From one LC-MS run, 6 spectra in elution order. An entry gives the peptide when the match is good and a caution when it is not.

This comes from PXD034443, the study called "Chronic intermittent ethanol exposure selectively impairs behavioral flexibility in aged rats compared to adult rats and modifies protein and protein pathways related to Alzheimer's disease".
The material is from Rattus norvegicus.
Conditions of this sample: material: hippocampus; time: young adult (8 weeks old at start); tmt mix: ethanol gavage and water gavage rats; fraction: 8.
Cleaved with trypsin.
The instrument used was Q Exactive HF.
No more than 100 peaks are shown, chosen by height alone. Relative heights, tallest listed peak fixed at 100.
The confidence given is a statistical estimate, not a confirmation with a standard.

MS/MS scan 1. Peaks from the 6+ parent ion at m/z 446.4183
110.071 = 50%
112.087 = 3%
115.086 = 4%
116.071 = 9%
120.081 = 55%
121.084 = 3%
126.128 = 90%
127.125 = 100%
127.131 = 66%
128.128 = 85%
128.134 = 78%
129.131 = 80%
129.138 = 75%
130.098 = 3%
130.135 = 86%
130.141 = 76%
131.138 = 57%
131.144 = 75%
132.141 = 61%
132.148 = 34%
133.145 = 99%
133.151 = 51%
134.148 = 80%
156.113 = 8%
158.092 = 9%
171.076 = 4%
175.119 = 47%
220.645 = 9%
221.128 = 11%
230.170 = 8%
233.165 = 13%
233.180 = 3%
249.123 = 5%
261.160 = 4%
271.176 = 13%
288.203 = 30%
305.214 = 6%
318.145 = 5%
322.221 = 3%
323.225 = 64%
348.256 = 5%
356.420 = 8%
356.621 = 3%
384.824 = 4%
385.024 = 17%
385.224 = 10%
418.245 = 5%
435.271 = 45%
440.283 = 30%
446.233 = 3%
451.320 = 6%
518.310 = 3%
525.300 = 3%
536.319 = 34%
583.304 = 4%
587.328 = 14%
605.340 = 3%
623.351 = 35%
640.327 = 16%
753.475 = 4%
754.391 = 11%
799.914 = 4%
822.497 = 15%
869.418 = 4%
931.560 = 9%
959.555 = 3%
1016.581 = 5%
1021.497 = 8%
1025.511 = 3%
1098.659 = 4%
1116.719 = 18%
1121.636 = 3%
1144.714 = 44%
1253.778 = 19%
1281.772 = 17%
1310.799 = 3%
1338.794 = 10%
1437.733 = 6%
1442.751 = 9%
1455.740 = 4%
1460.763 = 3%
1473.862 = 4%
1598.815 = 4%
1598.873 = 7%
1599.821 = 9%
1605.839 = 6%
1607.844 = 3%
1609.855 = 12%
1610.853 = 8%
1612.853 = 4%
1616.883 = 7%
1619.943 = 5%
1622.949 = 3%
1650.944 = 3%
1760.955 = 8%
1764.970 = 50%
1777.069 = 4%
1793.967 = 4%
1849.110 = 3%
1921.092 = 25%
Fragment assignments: no assignments
Peptide matches: unidentified

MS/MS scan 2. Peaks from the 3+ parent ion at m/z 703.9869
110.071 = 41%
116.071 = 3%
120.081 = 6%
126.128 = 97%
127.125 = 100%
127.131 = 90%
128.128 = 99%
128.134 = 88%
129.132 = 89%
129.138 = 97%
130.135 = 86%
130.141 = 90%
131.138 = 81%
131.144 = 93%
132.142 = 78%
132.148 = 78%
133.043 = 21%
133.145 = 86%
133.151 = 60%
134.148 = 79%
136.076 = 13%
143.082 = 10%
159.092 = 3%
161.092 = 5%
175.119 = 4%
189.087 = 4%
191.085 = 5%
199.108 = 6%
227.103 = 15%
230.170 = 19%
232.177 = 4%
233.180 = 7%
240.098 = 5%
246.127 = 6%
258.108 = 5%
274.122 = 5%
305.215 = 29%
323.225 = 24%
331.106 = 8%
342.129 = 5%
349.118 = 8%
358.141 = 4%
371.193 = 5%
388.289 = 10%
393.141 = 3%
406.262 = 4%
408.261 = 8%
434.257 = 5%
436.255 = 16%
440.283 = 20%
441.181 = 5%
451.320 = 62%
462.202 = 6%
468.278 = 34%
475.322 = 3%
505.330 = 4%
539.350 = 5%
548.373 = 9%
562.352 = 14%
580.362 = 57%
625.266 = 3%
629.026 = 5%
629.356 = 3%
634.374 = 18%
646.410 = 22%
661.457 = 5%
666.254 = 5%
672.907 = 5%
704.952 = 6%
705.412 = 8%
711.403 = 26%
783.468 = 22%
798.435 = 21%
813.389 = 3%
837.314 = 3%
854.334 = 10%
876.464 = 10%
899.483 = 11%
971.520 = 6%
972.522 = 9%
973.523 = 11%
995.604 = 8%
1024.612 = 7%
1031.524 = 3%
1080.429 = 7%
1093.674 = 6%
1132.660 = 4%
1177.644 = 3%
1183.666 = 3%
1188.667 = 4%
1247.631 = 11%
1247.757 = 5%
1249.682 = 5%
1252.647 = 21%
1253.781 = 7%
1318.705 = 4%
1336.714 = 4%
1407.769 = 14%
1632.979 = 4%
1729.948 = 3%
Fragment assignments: no assignments
Peptide matches: unassigned

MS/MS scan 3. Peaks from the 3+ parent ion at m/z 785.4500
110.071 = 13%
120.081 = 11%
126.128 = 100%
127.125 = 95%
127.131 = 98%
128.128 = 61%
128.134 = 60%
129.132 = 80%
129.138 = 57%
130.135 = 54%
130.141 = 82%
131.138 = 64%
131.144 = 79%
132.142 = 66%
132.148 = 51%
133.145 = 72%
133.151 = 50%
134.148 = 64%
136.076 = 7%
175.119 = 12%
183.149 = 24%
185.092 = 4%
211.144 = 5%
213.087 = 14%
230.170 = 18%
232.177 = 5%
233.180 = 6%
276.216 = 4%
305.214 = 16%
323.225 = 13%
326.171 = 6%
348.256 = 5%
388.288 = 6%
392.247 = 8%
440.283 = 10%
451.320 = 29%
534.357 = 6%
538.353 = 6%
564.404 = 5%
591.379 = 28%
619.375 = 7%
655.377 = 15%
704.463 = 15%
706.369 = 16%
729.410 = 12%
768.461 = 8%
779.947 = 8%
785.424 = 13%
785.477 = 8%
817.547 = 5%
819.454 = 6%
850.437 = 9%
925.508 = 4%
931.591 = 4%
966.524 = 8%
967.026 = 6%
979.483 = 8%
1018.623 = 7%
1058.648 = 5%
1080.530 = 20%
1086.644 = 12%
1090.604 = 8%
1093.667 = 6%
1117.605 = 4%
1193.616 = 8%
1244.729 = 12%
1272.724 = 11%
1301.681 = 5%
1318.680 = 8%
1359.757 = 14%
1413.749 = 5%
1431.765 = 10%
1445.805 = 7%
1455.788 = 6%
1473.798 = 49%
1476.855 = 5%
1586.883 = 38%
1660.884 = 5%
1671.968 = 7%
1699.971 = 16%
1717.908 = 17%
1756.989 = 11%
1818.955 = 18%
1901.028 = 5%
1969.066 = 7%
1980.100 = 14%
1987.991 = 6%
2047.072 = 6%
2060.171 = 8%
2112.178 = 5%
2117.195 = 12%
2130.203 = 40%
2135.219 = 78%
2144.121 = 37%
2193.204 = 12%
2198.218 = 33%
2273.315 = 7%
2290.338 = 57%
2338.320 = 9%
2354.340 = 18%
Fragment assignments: no assignments
Peptide matches: no reliable match

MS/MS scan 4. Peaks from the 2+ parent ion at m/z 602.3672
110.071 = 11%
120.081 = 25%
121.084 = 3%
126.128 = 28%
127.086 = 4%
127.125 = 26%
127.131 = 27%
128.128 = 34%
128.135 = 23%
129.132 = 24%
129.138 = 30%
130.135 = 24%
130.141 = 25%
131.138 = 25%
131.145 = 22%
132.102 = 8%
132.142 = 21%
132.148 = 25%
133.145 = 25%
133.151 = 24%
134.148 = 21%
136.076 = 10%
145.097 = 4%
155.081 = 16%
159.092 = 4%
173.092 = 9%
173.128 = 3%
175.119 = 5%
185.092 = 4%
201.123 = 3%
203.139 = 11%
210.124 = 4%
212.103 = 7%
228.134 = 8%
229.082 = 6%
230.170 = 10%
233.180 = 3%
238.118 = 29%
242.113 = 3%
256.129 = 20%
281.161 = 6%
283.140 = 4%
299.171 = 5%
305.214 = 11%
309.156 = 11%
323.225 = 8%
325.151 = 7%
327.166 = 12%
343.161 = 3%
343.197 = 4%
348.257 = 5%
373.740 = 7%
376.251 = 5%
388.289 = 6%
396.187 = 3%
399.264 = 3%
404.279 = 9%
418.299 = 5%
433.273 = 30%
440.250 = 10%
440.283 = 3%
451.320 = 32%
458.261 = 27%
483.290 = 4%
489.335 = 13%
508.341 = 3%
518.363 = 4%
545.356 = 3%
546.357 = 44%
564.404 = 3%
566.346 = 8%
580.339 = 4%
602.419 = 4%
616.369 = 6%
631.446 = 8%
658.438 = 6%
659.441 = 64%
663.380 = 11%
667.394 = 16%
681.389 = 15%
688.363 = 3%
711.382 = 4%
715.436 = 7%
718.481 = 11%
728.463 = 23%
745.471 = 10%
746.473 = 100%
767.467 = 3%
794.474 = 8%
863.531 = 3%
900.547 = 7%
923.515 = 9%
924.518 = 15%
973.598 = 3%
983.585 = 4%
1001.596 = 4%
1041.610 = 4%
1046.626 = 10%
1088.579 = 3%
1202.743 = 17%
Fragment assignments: 458.261 y4, 376.251 b1, 489.335 b2, 546.357 b3, 659.441 b4, 746.473 b5, 440.250 y4-H2O, 728.463 b5-H2O, 348.257 a1, 518.363 a3, 631.446 a4, 718.481 a5, 309.156 int(QTP-H2O), 327.166 int(QTP), 305.214 cleaved tag, 126.128 reporter, 127.125 reporter, 127.131 reporter, 128.128 reporter, 128.135 reporter, 129.132 reporter, 129.138 reporter, 130.135 reporter, 130.141 reporter, 131.138 reporter, 131.145 reporter, 132.142 reporter, 132.148 reporter, 133.145 reporter, 133.151 reporter, 134.148 reporter
Peptide matches:
* (tmtpro)-ALGLSQTPL, probability 0.55
Probably mixed in: (tmtpro)-FGATLEIVTDK(tmtpro)/3 at m/z 601.36, with 451.320 y1, 566.346 y2, 580.339 b3, 667.394 y3, 681.389 b4, 794.474 b5, 923.515 b6

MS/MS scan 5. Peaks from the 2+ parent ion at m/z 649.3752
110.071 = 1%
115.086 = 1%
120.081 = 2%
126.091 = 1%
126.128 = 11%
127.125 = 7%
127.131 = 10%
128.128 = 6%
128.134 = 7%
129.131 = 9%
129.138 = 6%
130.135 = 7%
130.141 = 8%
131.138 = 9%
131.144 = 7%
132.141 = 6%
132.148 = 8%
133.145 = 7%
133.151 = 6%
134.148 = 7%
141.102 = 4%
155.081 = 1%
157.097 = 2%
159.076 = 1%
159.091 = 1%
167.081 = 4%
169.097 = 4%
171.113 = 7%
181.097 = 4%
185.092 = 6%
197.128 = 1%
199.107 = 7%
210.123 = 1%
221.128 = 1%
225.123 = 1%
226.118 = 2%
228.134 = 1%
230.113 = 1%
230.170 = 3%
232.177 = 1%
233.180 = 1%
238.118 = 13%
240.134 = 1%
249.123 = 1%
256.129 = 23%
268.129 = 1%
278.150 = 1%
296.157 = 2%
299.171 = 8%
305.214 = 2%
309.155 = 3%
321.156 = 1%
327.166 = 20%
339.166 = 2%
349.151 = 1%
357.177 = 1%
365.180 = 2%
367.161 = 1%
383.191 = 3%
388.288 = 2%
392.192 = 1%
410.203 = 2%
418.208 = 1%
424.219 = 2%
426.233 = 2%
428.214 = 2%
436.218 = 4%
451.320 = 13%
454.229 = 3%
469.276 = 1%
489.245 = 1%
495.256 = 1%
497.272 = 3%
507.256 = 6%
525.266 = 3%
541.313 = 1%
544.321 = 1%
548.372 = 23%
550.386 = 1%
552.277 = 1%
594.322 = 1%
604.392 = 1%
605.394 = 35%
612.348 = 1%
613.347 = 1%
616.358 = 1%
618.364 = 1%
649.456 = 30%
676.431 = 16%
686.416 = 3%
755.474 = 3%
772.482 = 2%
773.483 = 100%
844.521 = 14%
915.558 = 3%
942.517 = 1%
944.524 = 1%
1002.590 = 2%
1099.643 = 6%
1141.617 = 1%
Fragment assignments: 451.320 y1, 548.372 y2, 605.394 y3, 305.214 cleaved tag, 126.128 reporter, 127.125 reporter, 127.131 reporter, 128.128 reporter, 128.134 reporter, 129.131 reporter, 129.138 reporter, 130.135 reporter, 130.141 reporter, 131.138 reporter, 131.144 reporter, 132.141 reporter, 132.148 reporter, 133.145 reporter, 133.151 reporter, 134.148 reporter
Peptide matches:
* (tmtpro)-M(ox)SPGGPK(tmtpro), probability 0.35

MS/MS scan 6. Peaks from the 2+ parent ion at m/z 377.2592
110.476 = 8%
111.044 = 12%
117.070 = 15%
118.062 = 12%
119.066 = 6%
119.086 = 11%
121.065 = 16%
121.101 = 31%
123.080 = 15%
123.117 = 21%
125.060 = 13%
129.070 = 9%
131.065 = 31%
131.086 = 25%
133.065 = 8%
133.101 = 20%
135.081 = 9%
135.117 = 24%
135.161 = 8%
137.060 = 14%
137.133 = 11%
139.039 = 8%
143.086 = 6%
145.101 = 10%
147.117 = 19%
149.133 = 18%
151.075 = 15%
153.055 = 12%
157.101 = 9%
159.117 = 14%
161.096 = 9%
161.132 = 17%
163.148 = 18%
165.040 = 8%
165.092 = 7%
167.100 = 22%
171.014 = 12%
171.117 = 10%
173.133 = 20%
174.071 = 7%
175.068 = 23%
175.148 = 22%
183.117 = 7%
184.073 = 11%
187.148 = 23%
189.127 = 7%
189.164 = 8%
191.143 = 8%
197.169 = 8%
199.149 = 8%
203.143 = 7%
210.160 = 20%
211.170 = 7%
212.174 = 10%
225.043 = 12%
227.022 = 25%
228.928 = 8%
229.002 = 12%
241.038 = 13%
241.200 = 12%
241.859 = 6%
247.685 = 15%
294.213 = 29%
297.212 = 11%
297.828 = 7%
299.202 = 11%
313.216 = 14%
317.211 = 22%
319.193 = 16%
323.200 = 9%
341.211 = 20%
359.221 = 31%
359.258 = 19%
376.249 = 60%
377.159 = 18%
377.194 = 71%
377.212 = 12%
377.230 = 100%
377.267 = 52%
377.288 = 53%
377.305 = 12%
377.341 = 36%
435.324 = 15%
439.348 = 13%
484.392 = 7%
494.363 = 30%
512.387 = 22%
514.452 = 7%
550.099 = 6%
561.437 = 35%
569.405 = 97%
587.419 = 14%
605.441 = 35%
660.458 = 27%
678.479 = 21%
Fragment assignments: no assignments
Peptide matches: no confident match